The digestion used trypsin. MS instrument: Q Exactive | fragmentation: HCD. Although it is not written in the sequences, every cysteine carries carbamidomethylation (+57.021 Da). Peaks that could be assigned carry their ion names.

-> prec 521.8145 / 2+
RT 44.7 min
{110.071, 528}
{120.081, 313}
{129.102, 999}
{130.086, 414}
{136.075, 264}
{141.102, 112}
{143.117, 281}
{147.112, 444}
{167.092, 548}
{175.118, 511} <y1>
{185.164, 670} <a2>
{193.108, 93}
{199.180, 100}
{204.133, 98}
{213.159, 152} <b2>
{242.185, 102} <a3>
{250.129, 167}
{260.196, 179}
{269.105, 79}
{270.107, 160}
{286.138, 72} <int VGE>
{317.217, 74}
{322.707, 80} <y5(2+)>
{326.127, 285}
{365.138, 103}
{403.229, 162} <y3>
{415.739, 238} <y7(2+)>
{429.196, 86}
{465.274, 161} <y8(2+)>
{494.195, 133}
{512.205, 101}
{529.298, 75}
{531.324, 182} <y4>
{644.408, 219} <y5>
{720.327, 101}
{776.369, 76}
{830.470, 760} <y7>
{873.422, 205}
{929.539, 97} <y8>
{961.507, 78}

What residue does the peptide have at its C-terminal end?
Arginine, symbol R.

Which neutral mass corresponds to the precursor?
Computed: 1041.614 Da. Method: (m/z − 1.00728) × 2.

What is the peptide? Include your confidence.
LVGELKLDR
Confidence: almost certain, 99%

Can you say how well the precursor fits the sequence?
Taking 521.8164 as the calculated m/z, the error equals -3.6 ppm.

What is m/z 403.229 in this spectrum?
The annotation at m/z 403.229 is y3, which stands for the last 3 residues (LDR), charge 1+.

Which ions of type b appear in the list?
b2.

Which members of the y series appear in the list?
y1, y3, y4, y5, y7 and y8.